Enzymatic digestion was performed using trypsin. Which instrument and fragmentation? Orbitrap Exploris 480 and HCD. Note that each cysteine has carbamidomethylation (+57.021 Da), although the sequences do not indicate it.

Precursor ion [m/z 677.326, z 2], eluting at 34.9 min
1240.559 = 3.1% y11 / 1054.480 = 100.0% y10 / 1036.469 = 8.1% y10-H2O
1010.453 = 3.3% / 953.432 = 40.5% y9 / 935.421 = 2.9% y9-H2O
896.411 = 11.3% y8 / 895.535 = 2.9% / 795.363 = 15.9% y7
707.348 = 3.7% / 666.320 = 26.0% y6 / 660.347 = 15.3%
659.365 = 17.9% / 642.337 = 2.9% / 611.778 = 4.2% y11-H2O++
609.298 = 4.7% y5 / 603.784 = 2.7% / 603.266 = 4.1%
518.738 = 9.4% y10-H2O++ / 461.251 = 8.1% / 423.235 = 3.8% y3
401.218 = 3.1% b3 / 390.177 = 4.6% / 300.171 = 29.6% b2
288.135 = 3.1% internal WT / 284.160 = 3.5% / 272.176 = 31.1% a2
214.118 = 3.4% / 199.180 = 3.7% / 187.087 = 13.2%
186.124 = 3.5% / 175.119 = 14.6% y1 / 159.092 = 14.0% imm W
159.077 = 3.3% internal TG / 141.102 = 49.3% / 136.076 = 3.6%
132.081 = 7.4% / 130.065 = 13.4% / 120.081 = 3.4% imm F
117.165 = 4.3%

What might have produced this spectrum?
{"LWTGTEGGEFTR": "high, 99%"}

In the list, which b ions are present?
b2 and b3.

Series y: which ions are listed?
y1, y3, y5, y6, y7, y8, y9, y10 and y11.

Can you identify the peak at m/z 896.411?
Peak m/z 896.411 -> y8: the last 8 residues (TEGGEFTR), charge 1+.

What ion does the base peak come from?
The ion y10 accounts for m/z 1054.480: the last 10 residues (TGTEGGEFTR), charge 1+.